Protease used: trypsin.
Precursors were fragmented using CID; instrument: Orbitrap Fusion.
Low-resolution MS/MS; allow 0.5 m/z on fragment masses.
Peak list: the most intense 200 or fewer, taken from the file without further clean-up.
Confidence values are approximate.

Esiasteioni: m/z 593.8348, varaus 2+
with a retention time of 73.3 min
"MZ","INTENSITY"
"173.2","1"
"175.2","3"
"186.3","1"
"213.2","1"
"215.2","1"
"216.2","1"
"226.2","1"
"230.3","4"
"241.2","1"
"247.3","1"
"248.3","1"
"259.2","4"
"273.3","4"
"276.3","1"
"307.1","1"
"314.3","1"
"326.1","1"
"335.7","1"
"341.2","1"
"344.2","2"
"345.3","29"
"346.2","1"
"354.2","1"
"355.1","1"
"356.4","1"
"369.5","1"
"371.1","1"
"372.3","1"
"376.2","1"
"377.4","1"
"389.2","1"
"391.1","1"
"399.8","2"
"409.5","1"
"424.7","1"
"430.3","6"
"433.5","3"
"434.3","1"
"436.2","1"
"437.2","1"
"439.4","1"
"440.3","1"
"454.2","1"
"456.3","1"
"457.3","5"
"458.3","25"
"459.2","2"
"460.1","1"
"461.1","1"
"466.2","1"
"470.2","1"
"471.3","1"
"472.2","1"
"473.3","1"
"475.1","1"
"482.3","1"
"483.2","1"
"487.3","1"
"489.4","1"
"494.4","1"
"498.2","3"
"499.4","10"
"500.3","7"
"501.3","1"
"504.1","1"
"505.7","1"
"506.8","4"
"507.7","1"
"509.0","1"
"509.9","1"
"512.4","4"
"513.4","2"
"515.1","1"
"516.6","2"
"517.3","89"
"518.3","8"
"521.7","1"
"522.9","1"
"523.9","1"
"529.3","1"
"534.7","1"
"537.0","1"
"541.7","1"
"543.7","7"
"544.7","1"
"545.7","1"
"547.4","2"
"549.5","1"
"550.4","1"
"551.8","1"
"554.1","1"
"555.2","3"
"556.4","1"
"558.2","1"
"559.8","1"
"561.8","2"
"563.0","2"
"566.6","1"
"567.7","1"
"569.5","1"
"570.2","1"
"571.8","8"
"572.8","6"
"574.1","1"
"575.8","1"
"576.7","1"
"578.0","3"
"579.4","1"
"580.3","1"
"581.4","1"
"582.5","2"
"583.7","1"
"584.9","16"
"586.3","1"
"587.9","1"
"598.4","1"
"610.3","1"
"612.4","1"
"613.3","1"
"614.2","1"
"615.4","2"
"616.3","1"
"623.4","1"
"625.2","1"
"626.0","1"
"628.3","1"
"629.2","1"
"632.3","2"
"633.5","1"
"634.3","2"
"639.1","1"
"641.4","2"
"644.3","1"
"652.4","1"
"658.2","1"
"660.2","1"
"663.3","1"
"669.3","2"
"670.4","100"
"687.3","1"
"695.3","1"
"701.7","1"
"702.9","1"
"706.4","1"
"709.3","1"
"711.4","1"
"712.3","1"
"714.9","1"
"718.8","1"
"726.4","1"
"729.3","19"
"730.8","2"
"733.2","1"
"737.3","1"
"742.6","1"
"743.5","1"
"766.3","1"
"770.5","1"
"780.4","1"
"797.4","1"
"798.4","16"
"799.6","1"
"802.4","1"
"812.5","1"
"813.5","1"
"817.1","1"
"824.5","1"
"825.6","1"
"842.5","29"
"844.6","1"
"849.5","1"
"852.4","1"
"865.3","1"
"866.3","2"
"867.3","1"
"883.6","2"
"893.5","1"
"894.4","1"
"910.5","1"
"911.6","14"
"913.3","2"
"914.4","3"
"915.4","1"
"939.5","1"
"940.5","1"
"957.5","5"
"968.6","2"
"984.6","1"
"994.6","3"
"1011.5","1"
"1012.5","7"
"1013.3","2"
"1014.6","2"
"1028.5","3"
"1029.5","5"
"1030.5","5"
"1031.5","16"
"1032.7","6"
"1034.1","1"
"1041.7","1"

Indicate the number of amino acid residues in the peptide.
Its length is 8 residues.

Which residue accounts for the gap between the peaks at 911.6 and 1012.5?
A difference of 100.9 is observed; it matches threonine (T), residue mass 101.0.

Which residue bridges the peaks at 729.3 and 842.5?
Measured gap 113.2 versus residue mass 113.1: a match to leucine or isoleucine (L/I).

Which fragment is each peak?
- y1 +R, 175.2
- y4 +QIT, 517.3
- y6 +PD, 729.3
- y7 +L, 842.5
- b1 +(tmt)-D, 345.3
- b2 +L, 458.3
- b3 +P, 555.2
- b4 +D, 670.4
- b5 +Q, 798.4
- b6 +I, 911.6
- b7 +T, 1012.5
- y4-H2O, 499.4
- b7-H2O, 994.6
- a2, 430.3
- p-H2O²⁺, 584.9
- b2 isotope, 459.2
- y4 isotope, 518.3
- b3 isotope, 556.4
- b7 isotope, 1013.3

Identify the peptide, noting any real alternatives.
#1 (tmt)-DLPDQITR: 99%

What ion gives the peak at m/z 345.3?
Peak at m/z 345.3, assigned b1: the first residue (D), charge 1+.

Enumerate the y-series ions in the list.
y1, y4, y6 and y7.